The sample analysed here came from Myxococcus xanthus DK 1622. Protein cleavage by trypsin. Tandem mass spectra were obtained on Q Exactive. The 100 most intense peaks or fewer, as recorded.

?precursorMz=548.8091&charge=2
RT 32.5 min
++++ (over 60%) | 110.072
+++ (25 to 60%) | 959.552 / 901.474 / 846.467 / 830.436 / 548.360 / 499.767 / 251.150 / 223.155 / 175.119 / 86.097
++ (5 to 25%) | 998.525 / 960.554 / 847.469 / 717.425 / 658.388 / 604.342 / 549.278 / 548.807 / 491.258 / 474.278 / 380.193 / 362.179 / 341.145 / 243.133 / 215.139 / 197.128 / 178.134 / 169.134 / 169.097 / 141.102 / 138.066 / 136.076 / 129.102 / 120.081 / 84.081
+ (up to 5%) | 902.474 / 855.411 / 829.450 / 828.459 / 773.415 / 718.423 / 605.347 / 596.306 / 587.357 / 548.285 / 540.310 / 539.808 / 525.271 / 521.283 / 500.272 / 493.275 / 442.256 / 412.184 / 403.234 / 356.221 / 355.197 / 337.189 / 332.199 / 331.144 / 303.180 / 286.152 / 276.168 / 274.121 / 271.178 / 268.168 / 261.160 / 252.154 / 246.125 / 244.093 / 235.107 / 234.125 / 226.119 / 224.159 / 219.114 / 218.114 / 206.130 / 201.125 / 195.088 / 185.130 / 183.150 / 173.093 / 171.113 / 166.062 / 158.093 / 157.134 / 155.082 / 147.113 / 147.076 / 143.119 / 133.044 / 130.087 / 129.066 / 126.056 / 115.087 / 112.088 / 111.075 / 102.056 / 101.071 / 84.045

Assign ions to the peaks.
175.119 -> y1; 303.180 -> y2; 491.258 -> y4; 604.342 -> y5; 717.425 -> y6; 846.467 -> y7; 959.552 -> y8; 251.150 -> b2; 380.193 -> b3; 493.275 -> b4; 158.093 -> y1-17; 286.152 -> y2-17; 828.459 -> y7-18; 829.450 -> y7-17; 362.179 -> b3-18; 223.155 -> a2; 539.808 -> p-18(2+); 548.807 -> p(2+); 201.125 -> int. LS; 215.139 -> int. LE-28; 243.133 -> int. LE; 356.221 -> int. LEL; 84.045 -> E-18 immonium; 86.097 -> L/I immonium; 101.071 -> Q immonium; 102.056 -> E immonium; 110.072 -> H immonium; 112.088 -> R-17 immonium; 111.075 -> H immonium M+1; 224.159 -> a2 M+1; 252.154 -> b2 M+1; 540.310 -> p-18(2+) M+1; 605.347 -> y5 M+1; 718.423 -> y6 M+1; 847.469 -> y7 M+1; 960.554 -> y8 M+1

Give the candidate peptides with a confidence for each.
HLELLSTQR [very strong, 99%]
Looks chimeric with: VPAGDALAVER, 2+, precursor 549.30. Ions: 197.128 -> b2; 268.168 -> b3; 658.388 -> y6; 773.415 -> y7; 830.436 -> y8; 901.474 -> y9; 998.525 -> y10